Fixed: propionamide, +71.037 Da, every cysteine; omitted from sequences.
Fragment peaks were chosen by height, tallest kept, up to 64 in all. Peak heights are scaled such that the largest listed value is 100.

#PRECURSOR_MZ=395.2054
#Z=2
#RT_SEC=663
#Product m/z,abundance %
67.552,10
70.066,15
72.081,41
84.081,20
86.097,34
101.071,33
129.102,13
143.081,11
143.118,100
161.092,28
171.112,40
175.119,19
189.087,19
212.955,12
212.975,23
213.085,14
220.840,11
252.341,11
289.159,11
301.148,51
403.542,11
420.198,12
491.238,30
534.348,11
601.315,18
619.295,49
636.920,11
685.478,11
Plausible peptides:
1. AVQAMNR: 99%
Modified residues: none; Calculated mass: 788.3963 Da; Mass error: -0.1 ppm; Share of listed intensity explained: 50%; Bond coverage: 5 of 6; Protein match: Guanylate kinase (GUK1, P46195); Precursor neutral mass: 788.396 Da; Residues the ladder does not order: A1-V2
Fragment ions: 72.08 immonium V, 101.07 immonium Q, 143.12 a_2, 171.11 b_2, 175.12 y_1, 289.16 y_2, 420.20 y_3, 491.24 y_4, 619.30 y_5

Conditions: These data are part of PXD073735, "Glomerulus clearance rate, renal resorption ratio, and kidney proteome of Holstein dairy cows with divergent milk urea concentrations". organism=Bos taurus. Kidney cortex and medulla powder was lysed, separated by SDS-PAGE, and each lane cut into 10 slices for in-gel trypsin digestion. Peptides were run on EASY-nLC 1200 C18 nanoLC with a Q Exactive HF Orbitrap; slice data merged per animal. The sample: strain: German Holstein; material: kidney cortex and medulla; medium: total mixed ration, 15% crude protein. Protein cleavage by trypsin. The spectra were recorded on Q Exactive HF.